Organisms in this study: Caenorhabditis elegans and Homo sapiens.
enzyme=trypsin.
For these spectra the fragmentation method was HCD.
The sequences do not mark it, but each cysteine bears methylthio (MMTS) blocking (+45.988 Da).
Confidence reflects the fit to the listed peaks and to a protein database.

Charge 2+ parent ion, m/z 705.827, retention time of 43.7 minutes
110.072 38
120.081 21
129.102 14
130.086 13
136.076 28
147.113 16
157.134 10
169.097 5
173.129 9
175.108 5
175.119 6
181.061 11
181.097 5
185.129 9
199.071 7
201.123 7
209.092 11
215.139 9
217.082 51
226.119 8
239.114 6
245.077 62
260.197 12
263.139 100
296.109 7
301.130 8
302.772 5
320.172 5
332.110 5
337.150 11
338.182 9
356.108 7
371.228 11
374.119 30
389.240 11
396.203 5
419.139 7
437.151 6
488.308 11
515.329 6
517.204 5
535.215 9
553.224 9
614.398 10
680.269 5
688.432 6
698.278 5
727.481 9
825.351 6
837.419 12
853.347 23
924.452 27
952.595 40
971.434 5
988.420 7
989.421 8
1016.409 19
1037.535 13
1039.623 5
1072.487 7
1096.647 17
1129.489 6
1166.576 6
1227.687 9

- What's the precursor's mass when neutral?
  1409.639 Da [(m/z − 1.00728) × 2].

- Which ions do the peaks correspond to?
  m/z 147.113: y1
m/z 260.197: y2
m/z 389.240: y3
m/z 488.308: y4
m/z 837.419: y7
m/z 924.452: y8
m/z 1037.535: y9
m/z 1166.576: y10
m/z 245.077: b2
m/z 374.119: b3
m/z 129.102: y1-18
m/z 130.086: y1-17
m/z 371.228: y3-18
m/z 356.108: b3-18
m/z 217.082: a2
m/z 437.151: internal-SCTV

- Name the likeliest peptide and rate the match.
  DEELSCTVVELK (0.99)
Further peaks fit a co-eluting peptide: ALMGSPQLVAAVVR (2+, m/z 706.41): y1 175.119, b2 185.129, y5 515.329, y6 614.398, y7 727.481, y9 952.595, y10 1039.623, y11 1096.647, y12 1227.687